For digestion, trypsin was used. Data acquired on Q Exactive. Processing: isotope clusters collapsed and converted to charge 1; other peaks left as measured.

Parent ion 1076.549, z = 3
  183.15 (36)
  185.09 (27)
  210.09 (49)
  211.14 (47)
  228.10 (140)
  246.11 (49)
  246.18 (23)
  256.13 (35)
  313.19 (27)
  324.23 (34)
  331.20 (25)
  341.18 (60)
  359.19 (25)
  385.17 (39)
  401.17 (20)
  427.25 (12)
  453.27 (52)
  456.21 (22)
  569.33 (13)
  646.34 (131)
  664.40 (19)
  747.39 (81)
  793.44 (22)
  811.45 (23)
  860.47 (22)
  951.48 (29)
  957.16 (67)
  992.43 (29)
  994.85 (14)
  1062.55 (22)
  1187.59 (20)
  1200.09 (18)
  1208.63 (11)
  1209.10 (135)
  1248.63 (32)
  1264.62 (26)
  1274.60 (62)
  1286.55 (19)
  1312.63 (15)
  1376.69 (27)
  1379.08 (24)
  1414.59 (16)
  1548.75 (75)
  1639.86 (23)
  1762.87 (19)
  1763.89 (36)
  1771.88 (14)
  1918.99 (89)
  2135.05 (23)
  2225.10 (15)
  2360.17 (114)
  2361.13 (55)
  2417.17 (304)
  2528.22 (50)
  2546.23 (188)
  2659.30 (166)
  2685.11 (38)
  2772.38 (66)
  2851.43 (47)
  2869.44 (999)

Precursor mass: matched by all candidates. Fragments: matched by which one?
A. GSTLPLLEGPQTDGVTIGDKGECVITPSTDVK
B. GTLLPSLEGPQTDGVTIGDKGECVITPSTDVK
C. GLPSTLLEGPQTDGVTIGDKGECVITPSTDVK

Answer: A

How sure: 0.99
Fragment matches:
183.15: internal-LP-CO
185.09: internal-PS
211.14: internal-LP
228.10: b(3)-H2O
246.11: b(3)
246.18: y(2)
324.23: internal-LPL
331.20: a(4)
341.18: b(4)-H2O
359.19: b(4)
401.17: internal-PSTD
453.27: internal-PLLE
569.33: b(6)
646.34: y(6)
664.40: b(7)-H2O
747.39: y(7)
793.44: b(8)-H2O
811.45: b(8)
860.47: y(8)
951.48: y(19)-NH3^2+
994.85: y(29)^3+
1062.55: y(10)
1200.09: y(24)-H2O^2+
1209.10: y(24)^2+
1248.63: y(12)
1264.62: y(25)-H2O^2+
1376.69: y(13)
1548.75: y(15)
1762.87: y(17)
1918.99: y(19)
2135.05: y(21)
2360.17: y(23)
2417.17: y(24)
2528.22: y(25)-H2O
2546.23: y(25)
2659.30: y(26)
2772.38: y(27)
2851.43: y(28)-H2O
2869.44: y(28)